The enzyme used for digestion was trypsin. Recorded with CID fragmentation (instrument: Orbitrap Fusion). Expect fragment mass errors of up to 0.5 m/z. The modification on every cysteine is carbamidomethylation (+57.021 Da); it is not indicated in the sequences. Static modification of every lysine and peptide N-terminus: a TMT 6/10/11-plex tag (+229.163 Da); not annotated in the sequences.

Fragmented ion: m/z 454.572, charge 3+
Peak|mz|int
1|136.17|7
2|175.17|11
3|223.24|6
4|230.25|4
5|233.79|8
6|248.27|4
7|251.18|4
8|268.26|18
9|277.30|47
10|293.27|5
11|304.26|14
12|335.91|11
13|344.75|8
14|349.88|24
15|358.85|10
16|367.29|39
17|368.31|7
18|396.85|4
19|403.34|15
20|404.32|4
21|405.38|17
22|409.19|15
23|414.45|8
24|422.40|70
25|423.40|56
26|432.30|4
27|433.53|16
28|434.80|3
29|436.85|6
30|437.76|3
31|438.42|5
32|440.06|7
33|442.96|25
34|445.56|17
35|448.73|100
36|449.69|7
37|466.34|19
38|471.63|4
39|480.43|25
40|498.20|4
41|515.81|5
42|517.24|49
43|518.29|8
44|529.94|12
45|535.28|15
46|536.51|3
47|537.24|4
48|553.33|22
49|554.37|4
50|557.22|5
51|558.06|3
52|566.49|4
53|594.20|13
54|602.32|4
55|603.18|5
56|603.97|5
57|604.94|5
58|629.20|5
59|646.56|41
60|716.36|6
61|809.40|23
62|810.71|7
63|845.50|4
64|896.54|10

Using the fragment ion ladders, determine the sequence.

The 3+ precursor at m/z 454.572 corresponds to a neutral mass of 1360.694 Da.

Series: y; read from: C-terminus; start: water plus a proton (19.018):
y1 175.17: +156.15 = R
y2 304.26: +129.09 = E
y3 403.34: +99.08 = V
y4 517.24: +113.90 = N
y5 646.56: +129.32 = E
y6 809.40: +162.84 = Y
y7 896.54: +87.14 = S
Taking the last y ion from MH+ leaves 465.16 = a mass that would fit H + V, after taking off the terminal +229.16

b series (read from the N-terminus; start 1.007, a proton):
b1 367.29: +366.28 = H with the terminal +229.16
b2 466.34: +99.05 = V
b3 553.33: +86.99 = S
b4 716.36: +163.03 = Y
b5 845.50: +129.14 = E

The peptide HVSYENVER is the match, with a theoretical mass of 1360.694 Da.

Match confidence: very strong
Matched peaks:
136.17	Imm-Y
175.17	y1
233.79	b2(2+)
277.30	b3(2+)
304.26	y2
349.88	b4-H2O(2+)
358.85	b4(2+)
367.29	b1
368.31	b1 M+1
403.34	y3
404.32	y3 M+1
405.38	y6(2+)
414.45	b5-H2O(2+)
438.42	a2
466.34	b2
480.43	b6(2+)
498.20	y8(2+)
517.24	y4
518.29	y4 M+1
529.94	b7(2+)
535.28	b3-H2O
553.33	b3
554.37	b3 M+1
594.20	b8(2+)
646.56	y5
716.36	b4
809.40	y6
845.50	b5
896.54	y7